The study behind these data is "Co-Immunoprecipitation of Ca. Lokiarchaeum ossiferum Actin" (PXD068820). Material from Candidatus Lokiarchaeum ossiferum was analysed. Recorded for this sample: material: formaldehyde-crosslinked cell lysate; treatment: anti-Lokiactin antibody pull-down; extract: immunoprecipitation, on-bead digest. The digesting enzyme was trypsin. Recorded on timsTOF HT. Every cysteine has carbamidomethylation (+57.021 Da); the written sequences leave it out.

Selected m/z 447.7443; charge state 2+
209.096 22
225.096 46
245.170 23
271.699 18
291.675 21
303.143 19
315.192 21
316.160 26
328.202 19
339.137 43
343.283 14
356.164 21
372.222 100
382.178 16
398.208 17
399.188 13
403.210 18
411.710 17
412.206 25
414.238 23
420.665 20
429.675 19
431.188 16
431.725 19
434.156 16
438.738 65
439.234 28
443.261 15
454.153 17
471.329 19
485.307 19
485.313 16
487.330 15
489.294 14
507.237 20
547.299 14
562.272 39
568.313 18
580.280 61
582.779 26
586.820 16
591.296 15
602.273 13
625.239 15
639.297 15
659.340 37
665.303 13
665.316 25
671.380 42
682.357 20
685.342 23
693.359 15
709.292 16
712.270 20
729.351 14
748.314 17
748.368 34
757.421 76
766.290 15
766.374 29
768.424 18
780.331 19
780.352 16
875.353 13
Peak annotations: 372.222 [y4], 485.307 [y5], 757.421 [y8], 225.096 [b2], 339.137 [b3], 580.280 [b6], 748.368 [b8], 562.272 [b6-H2O], 438.738 [prec-H2O 2+], 439.234 [prec-NH3 2+]
Peptide candidates: {"HSNALGPAK": 0.99}
Mods: none
Molecular formula: C38H63N13O12
Precursor mass error: +2.4 ppm
Share of listed intensity explained: 33%
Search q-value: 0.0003
Protein: Glutamate dehydrogenase (NEF87_004430, A0ABY6HX83)
Measured neutral mass: 893.474 Da